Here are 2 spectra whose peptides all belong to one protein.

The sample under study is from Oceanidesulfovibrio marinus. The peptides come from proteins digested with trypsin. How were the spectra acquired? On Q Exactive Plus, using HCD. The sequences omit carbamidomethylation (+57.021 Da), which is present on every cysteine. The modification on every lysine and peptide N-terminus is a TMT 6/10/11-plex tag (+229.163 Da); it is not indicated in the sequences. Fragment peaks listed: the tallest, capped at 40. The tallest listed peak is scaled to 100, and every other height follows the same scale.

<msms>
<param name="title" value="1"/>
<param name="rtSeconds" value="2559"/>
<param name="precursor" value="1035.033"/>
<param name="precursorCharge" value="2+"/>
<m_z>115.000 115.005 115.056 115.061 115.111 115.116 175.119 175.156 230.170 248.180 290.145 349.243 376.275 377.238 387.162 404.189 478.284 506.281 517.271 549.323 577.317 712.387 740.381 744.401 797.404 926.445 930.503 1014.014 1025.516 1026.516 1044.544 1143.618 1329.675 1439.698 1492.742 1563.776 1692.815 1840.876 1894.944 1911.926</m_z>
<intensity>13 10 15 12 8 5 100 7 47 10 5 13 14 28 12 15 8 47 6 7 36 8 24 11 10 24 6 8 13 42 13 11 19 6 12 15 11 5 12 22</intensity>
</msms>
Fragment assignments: 175.119 -> y1, 290.145 -> y2, 404.189 -> y3, 517.271 -> y4, 744.401 -> y6, 930.503 -> y8, 1044.544 -> y9, 1143.618 -> y10, 1329.675 -> y12, 1492.742 -> y13, 1563.776 -> y14, 1692.815 -> y15, 377.238 -> b1, 506.281 -> b2, 577.317 -> b3, 740.381 -> b4, 797.404 -> b5, 926.445 -> b6, 1025.516 -> b7, 1439.698 -> b11, 1894.944 -> b15, 387.162 -> y3-17, 349.243 -> a1, 478.284 -> a2, 549.323 -> a3, 712.387 -> a4, 1026.516 -> precursor-17^2+, 230.170 -> cleaved tag
Matches:
1. FEAYGEVNSVNLINDR (0.99)

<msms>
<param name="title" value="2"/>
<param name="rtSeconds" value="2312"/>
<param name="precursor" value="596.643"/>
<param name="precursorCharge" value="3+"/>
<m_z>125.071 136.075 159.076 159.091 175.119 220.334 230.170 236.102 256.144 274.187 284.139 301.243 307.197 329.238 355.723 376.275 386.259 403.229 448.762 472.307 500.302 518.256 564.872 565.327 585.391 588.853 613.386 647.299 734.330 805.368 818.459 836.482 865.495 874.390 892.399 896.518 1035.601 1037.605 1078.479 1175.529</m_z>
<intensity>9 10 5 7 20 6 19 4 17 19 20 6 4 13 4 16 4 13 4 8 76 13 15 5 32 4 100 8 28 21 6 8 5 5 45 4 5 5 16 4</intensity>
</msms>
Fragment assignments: 175.119 -> y1, 274.187 -> y2, 403.229 -> y3, 518.256 -> y4, 647.299 -> y5, 734.330 -> y6, 805.368 -> y7, 892.399 -> y8, 1078.479 -> y9, 1175.529 -> y10, 329.238 -> b1, 386.259 -> b2, 500.302 -> b3, 613.386 -> b4, 896.518 -> b6, 874.390 -> y8-18, 301.243 -> a1, 472.307 -> a3, 585.391 -> a4, 159.076 -> int. SA, 256.144 -> int. PW-28, 284.139 -> int. PW, 159.091 -> Imm-W, 230.170 -> cleaved tag
Matches:
1. VGNLPWSASEDEVR (0.99)

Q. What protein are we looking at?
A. RNA-binding protein (DQK91_13565, A0A6P1ZFQ6).

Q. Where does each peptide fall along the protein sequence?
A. VGNLPWSASEDEVR (7-20), FEAYGEVNSVNLINDR (23-38).

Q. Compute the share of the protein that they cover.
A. A total of 30 of 87 residues (34%).